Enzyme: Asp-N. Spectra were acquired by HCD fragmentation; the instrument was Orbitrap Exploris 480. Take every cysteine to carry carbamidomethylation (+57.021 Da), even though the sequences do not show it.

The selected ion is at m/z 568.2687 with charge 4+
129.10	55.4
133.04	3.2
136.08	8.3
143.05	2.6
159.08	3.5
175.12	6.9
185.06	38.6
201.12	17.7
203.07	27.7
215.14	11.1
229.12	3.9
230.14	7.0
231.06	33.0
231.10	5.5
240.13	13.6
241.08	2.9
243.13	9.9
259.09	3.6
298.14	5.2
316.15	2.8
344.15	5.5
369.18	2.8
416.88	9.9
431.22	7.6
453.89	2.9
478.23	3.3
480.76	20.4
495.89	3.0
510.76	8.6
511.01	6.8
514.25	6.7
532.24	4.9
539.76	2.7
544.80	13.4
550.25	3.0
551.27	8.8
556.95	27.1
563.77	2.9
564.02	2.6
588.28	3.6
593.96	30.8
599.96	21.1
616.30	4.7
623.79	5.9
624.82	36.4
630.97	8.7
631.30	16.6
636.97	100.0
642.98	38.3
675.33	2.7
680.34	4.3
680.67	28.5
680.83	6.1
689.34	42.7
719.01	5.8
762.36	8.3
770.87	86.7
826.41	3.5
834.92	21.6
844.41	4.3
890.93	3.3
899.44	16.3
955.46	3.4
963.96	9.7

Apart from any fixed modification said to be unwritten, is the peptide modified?
None.

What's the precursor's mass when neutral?
Evaluating 4 × (m/z − 1.00728) gives 2269.046 Da.

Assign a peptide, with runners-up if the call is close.
- DDIEEKYECKVCLERQR	very strong, 99%

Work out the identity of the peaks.
770.87 is y11++, 689.34 is y10++, 642.98 is y14+++, 624.82 is y9++, 231.06 is b2+, 680.67 is y15+++, 203.07 is a2+, 556.95 is y12+++, 834.92 is y12++, 599.96 is y13+++, 480.76 is y7++, 201.12 is int DI-CO, 899.44 is y13++, 544.80 is y8++, 215.14 is int IE-CO, 243.13 is int IE, 416.88 is y9+++, 963.96 is y14++, 510.76 is y15++++, 762.36 is y11-NH3++, 136.08 is imm. Y, 431.22 is y6++, 230.14 is y3++, 175.12 is y1+, 511.01 is y15++++ isotope, 514.25 is y11+++, 680.83 is y10-NH3++, 719.01 is y16+++, 231.10 is int EE-CO, 344.15 is b3+, 616.30 is y9-NH3++, 844.41 is y6-NH3+, 680.34 is y10-H2O++, 229.12 is int DI, 259.09 is int EE, 826.41 is y12-NH3++, 955.46 is y14-NH3++, 890.93 is y13-NH3++, 133.04 is imm. C(cam), 550.25 is int EEKY, 563.77 is p-H2O++++, 241.08 is int EE-H2O, 316.15 is a3+, 564.02 is p-NH3++++